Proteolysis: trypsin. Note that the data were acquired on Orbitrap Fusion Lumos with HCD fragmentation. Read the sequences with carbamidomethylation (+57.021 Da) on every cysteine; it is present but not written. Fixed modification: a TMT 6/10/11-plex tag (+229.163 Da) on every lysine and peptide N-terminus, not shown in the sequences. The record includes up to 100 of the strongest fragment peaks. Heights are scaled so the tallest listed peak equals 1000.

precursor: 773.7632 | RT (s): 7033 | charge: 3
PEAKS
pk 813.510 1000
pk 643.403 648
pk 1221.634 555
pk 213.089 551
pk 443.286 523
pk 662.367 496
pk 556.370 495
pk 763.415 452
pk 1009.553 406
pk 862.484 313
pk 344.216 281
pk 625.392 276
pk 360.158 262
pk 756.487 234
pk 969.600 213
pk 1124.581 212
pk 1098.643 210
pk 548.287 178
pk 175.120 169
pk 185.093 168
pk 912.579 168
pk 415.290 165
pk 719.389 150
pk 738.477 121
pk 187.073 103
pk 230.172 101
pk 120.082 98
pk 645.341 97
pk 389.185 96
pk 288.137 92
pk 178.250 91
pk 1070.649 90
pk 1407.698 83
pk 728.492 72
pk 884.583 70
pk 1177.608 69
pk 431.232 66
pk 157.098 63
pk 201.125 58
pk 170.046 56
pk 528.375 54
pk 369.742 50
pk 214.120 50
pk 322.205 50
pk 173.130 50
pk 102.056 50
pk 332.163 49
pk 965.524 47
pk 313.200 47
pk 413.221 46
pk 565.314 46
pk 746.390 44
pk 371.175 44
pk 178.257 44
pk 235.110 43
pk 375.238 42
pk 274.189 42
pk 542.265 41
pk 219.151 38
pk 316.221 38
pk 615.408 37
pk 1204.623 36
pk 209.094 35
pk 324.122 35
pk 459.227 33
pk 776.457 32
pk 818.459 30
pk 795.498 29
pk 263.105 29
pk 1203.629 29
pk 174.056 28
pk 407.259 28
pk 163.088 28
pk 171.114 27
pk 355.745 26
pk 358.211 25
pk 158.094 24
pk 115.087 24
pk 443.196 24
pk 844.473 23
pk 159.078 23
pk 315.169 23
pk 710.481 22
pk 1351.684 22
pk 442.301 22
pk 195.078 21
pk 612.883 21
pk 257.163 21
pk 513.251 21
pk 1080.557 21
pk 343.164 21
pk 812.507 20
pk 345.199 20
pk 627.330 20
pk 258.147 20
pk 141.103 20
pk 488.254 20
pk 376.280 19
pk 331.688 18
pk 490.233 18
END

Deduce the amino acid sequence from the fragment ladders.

The uncharged mass of the precursor at m/z 773.7632 (3+) is 2318.268 Da.

Starting from water plus a proton (19.018), the y series reads from the C-terminus:
y1 175.120: +156.102 = R
y2 274.189: +99.069 = V
y3 375.238: +101.049 = T
y4 565.314: +190.076 = W(+3.99)
y5 662.367: +97.053 = P
y6 763.415: +101.048 = T
y7 862.484: +99.069 = V
y8 1009.553: +147.069 = F
y9 1124.581: +115.028 = D
y10 1221.634: +97.053 = P
y ion 1407.698: +186.064 = a gap, perhaps W, or A + D, or E + G
Delta mass, final y ion to intact peptide (MH+): 911.58 = an open gap

Beginning at a proton (1.007), read the b ions from the N-terminus:
b1 344.216: +343.209 = N with the terminal +229.16
b2 443.286: +99.070 = V
b3 556.370: +113.084 = L/I
b4 643.403: +87.033 = S
b5 756.487: +113.084 = L/I
b6 813.510: +57.023 = G
b7 912.579: +99.069 = V
b8 969.600: +57.021 = G
b9 1098.643: +129.043 = E

The match is the peptide NVISLGVGEPDFVTPW[Trp->Kynurenin]TVR. Its calculated mass is 2318.247 Da. The ladders do not distinguish L from I.

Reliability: good, 90%
Interpreted peaks: 813.510: b6, 643.403: b4, 1221.634: y10, 213.089: PD internal, 443.286: b2, 662.367: y5, 556.370: b3, 763.415: y6, 1009.553: y8, 862.484: y7, 344.216: b1, 625.392: b4-H2O, 360.158: PDF internal, 756.487: b5, 969.600: b8, 1124.581: y9, 1098.643: b9, 548.287: y4-NH3, 175.120: y1, 185.093: PD-CO internal, 912.579: b7, 415.290: a2, 738.477: b5-H2O, 187.073: GE internal, 230.172: intact tag, 120.082: imm. F, 645.341: y5-NH3, 389.185: TPW[Trp->Kynurenin] internal, 288.137: PW[Trp->Kynurenin] internal, 1070.649: a9, 1407.698: y12, 728.492: a5, 884.583: a7, 157.098: GV internal, 201.125: IS internal, 528.375: a3, 214.120: GVG internal, 173.130: IS-CO internal, 102.056: imm. E, 565.314: y4, 746.390: y6-NH3, 371.175: TPW[Trp->Kynurenin]-H2O internal, 235.110: DF-CO internal, 375.238: y3, 274.189: y2, 316.221: a1, 615.408: a4, 1204.623: y10-H2O 13C, 459.227: PDFV internal, 795.498: b6-H2O, 263.105: DF internal, 1203.629: y10-H2O, 171.114: LG internal, 358.211: y3-NH3, 158.094: y1-NH3, 844.473: y7-H2O, 159.078: GE-CO internal, 257.163: y2-NH3, 343.164: GVGE internal, 258.147: SLG internal, 488.254: VTPW[Trp->Kynurenin] internal, 331.688: y5^2+, 490.233: TPW[Trp->Kynurenin]T internal